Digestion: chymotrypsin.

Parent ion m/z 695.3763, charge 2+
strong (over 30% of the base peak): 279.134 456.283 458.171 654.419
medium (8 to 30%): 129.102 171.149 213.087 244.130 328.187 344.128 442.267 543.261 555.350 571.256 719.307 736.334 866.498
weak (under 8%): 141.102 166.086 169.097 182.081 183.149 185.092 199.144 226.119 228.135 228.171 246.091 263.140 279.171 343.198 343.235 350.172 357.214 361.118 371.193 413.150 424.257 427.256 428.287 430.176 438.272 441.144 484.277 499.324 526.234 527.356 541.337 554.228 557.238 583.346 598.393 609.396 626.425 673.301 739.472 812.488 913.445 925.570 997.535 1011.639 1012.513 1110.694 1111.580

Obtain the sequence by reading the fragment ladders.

From precursor m/z 695.3763 and charge 2+, the neutral mass comes to 1388.738 Da.

Reading the y ions from the C-terminus, with water plus a proton (19.018) as the start:
y1 166.086: +147.068 = F
y2 279.171: +113.085 = L/I
y? 736.334: +457.163 = an unresolved gap
End of the y ladder to MH+: 653.41 = an unresolved gap

b ladder as read from the N-terminus, with a proton (1.007) as the base:
b2 199.144: +198.137 = a mass that would fit V + V
b4 442.267: +243.123 = tentatively D + K, or R + S, order unknown
b5 555.350: +113.083 = L/I
b6 654.419: +99.069 = V
b8 866.498: +212.079 = tentatively D + P, order unknown
b9 997.535: +131.037 = M
b10 1111.580: +114.045 = N
The whole peptide (MH+ - H2O) lies 260.15 above the last b ion, matching tentatively F + L/I, order unknown

Reading, N- to C-terminus: (198.137 Da)(243.123 Da)LV(212.079 Da)MNLF (unresolved stretches are given as masses). L stands for leucine or isoleucine, which have the same mass.

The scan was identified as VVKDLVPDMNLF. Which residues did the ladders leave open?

VV accounts for the 198.137 gap (calc. 198.137).
KD accounts for the 243.123 gap (calc. 243.122).
PD accounts for the 212.079 gap (calc. 212.080).
Calculated mass 1388.737 Da; observed 1388.738 Da.

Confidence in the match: 99%
Fragment annotation: 166.086 is y1+ | 171.149 is a2+ | 199.144 is b2+ | 279.171 is y2+ | 328.187 is int. DLV | 343.198 is int. VKD | 344.128 is int. PDM | 357.214 is int. KDL | 361.118 is int. DMN | 424.257 is b4-H2O+ | 442.267 is b4+ | 456.283 is int. VKDL | 458.171 is int. PDMN | 527.356 is a5+ | 555.350 is b5+ | 571.256 is int. PDMNL | 626.425 is a6+ | 654.419 is b6+ | 719.307 is y6-NH3+ | 736.334 is y6+ | 866.498 is b8+ | 997.535 is b9+ | 1111.580 is b10+